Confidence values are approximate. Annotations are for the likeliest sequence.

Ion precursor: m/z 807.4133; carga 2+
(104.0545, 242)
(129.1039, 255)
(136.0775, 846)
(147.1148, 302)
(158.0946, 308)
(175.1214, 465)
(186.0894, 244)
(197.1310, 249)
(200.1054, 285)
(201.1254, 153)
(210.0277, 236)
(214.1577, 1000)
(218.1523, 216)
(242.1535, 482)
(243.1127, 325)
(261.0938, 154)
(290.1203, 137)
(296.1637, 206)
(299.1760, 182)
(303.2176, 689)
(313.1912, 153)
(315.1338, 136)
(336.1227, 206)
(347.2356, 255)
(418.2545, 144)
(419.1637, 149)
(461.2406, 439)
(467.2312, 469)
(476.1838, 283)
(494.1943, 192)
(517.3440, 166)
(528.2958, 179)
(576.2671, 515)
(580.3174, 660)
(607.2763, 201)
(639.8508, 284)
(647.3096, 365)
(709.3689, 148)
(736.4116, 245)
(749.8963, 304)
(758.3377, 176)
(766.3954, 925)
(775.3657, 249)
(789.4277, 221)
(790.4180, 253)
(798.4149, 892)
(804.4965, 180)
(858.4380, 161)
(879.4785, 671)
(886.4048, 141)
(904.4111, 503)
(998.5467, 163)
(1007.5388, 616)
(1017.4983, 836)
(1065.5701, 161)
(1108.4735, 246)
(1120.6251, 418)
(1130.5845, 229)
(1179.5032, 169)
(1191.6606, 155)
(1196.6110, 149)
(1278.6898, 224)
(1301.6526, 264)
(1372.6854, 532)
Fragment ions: imm. Y 136.0775; y1-NH3 158.0946; y1 175.1214; internal QLG 299.1760; y2 303.2176; internal ALQ 313.1912; b3 336.1227; b5-H2O 476.1838; b5 494.1943; y4-H2O 528.2958; b6 607.2763; y11^2+ 639.8508; y5 709.3689; y13^2+ 749.8963; y6 766.3954; y7 879.4785; y8 1007.5388; y9 1120.6251; y10 1191.6606; y11 1278.6898
Likeliest peptide: DGYSALQLGYQDKR
Reliability: very strong
Also possible: n/a
Modified residues: none | Formula: C70H108N20O24 | Mass error: +17.0 ppm | Intensity explained: 35% | Cleavages seen: 10 of 13 | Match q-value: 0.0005 | Measured neutral mass: 1612.812 Da | Residues whose order the peaks leave open: G2-Y3, Y10-D12

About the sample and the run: Sample details: material: bacterial cells; medium: meat simulation medium; time: exponential growth phase. Proteolysis: trypsin. For these measurements the instrument was Q Exactive HF-X and fragmentation was done by HCD.